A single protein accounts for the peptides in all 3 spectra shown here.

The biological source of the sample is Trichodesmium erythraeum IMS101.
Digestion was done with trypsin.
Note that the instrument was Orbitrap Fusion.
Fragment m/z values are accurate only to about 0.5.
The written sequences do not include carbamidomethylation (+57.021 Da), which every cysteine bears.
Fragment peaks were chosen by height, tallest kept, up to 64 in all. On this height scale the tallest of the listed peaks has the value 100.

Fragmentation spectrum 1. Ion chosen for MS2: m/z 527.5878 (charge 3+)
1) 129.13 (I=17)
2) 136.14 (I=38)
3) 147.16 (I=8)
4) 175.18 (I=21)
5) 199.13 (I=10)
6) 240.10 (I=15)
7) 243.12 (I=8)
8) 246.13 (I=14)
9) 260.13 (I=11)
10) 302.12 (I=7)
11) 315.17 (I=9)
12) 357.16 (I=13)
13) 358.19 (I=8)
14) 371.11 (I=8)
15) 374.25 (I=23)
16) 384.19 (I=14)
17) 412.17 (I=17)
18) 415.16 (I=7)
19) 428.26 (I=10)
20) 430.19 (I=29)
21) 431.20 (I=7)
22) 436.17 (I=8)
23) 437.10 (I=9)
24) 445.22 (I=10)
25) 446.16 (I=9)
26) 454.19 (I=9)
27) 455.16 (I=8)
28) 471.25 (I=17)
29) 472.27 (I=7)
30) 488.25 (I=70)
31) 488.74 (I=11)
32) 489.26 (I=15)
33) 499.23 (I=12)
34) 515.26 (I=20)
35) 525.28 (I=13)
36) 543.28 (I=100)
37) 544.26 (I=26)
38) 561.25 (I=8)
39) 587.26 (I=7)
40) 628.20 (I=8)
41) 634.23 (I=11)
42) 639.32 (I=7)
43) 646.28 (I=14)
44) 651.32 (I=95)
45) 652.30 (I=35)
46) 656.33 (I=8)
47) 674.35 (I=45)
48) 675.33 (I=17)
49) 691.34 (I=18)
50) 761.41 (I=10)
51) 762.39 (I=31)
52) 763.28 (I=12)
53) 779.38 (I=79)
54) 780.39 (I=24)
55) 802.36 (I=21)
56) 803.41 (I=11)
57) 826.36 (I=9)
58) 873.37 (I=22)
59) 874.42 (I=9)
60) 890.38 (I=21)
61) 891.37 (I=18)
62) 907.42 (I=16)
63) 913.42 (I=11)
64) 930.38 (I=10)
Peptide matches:
1) KGEDIMQQYNQAR: 0.99
Fragment matches: b5 (543.28); y5 (651.32); y6 (779.38); y4 (488.25); b6 (674.35); imm(Y) (136.14); y5 M+1 (652.30); y6-NH3 (762.39); b4 (430.19); b5 M+1 (544.26); y6 M+1 (780.39); y3 (374.25); y1 (175.18); y7-NH3 (890.38); b7 (802.36); a5 (515.26); y4-NH3 (471.25); b4-H2O (412.17); b6 M+1 (675.33); y7 (907.42); y2 (246.13); b5-H2O (525.28); y3-NH3 (357.16); y6-NH3 M+1 (763.28); y10^2 or y5-NH3 (634.23); b7 M+1 (803.41); b8 (930.38); y7^2 (454.19); b3 (315.17); b6-H2O (656.33); b4 M+1 (431.20); y4-NH3 M+1 (472.27)

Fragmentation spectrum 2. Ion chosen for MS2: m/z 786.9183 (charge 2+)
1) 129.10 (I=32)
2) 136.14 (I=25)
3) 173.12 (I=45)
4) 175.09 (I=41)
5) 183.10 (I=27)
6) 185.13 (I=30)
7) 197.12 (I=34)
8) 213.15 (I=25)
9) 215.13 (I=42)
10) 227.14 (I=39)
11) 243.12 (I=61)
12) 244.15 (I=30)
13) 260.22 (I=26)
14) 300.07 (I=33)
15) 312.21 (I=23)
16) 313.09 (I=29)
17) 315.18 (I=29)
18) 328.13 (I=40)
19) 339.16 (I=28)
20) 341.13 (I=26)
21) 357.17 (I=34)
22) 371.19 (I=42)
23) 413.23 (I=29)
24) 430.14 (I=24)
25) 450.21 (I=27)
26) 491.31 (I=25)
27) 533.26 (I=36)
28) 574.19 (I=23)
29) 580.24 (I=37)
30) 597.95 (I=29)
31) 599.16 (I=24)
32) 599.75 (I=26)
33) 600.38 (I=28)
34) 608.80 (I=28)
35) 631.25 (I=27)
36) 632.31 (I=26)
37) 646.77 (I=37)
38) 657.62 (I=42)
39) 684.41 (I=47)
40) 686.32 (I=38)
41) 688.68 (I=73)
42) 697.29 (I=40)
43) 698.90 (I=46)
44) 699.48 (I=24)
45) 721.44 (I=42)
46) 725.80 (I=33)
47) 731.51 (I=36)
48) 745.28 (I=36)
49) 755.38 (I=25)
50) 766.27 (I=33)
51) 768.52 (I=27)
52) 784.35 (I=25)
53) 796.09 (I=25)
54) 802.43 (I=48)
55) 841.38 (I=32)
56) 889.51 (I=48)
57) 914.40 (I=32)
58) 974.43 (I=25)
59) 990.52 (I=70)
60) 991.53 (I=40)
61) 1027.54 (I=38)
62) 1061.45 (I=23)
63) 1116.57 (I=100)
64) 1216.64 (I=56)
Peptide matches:
1) IENPETSAVVCILK: 0.99
Fragment matches: y9 (990.52); b2 (243.12); y11 (1216.64); y7 (802.43); y8 (889.51); b6 (684.41); a2 (215.13); y9 M+1 (991.53); y4 (533.26); y6 (731.51); b3 (357.17); y1-H2O (129.10); y11^2 (608.80); b3-H2O (339.16); y2 (260.22)

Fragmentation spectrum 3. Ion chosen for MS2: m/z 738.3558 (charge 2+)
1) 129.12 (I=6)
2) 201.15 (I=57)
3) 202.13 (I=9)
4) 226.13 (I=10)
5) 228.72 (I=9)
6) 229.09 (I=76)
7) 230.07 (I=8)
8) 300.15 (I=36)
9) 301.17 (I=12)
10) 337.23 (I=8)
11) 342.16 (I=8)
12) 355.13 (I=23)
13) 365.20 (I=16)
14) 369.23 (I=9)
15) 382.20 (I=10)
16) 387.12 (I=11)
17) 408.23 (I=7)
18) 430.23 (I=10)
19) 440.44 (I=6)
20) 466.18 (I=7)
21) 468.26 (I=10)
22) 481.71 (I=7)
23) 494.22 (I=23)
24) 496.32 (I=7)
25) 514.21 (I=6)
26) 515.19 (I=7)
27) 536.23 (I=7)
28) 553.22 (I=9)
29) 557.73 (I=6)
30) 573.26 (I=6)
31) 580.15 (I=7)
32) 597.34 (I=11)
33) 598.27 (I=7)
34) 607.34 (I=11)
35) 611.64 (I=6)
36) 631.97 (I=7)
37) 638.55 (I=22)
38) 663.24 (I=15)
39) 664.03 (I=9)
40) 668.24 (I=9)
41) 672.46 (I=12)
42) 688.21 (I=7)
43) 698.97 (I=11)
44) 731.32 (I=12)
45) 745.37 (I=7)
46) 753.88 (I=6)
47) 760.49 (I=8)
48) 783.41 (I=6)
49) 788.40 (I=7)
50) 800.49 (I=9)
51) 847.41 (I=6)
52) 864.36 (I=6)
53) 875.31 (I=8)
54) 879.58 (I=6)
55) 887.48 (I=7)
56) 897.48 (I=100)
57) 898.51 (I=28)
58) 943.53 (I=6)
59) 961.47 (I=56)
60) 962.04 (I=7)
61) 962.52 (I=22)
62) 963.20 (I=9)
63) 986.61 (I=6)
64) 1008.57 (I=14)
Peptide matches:
1) DLASQPQEIEAM(ox)K: 0.99
Fragment matches: b2 (229.09); a2 (201.15); y8 (961.47); b3 (300.15); y4 (494.22); y3 (365.20); y5 (607.34); b4 (387.12); b4-H2O (369.23); b5 (515.19); y7 (864.36); y8-H2O (943.53); y1-H2O (129.12); y7-NH3 (847.41)

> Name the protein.
Dynamin N-terminal domain-containing protein (Tery_4018, Q10XI8).

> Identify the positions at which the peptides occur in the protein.
IENPETSAVVCILK (248-261), DLASQPQEIEAMK (465-477), KGEDIMQQYNQAR (720-732).

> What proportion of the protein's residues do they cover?
They cover 5% of the protein, 40 of its 814 residues.